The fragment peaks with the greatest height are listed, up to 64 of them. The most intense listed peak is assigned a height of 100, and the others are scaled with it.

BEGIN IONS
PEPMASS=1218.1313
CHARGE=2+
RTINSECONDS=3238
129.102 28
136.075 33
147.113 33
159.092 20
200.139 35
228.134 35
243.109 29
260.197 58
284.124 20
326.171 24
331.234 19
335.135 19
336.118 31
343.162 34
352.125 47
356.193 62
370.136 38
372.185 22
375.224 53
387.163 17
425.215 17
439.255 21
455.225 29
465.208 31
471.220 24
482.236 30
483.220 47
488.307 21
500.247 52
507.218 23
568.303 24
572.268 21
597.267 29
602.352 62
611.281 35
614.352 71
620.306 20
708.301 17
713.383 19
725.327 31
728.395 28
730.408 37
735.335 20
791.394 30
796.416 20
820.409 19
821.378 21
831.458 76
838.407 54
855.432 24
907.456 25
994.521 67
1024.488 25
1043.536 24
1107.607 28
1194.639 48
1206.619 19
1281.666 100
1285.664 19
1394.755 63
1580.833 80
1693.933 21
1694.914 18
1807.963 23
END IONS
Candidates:
  GAGSNLQNIWLSSLYTQNIDIK (near certain)
Molecular formula: C108H171N29O35
Calculated mass: 2434.2492 Da
Precursor error: -0.5 ppm
Explained intensity: 68%
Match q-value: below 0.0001
Order not shown by the fragments: G1-N5, N8-I9
Fragment ions:
y1 +K: 147.113
y2 +I: 260.197
y3 +D: 375.224
y4 +I: 488.307
y5 +N: 602.352
y6 +Q: 730.408
y7 +T: 831.458
y8 +Y: 994.521
y9 +L: 1107.607
y10 +S: 1194.639
y11 +S: 1281.666
y12 +L: 1394.755
y13 +W: 1580.833
y15 +NI: 1807.963
b5: 387.163
b6 +L: 500.247
b9 +QNI: 855.432
y1-18: 129.102
y6-17: 713.383
b5-17: 370.136
b6-18: 482.236
b6-17: 483.220
b7-17: 611.281
b8-17: 725.327
b9-17: 838.407
b10-17: 1024.488
int. NL-28: 200.139
int. NL: 228.134
int. QN: 243.109
int. NID: 343.162
int. NLQ: 356.193
int. GSNL: 372.185
int. QNID: 471.220
int. YTQN: 507.218
imm(Y): 136.075
imm(W): 159.092

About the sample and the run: Sample: Prevotella intermedia ATCC 25611 = DSM 20706. Sample conditions: strain: ATCC 25611; medium: brain-heart infusion and tryptic soy broth with hemin, vitamin K and cysteine; time: 24 h growth. The protease used was trypsin. Spectra from Orbitrap Fusion Lumos.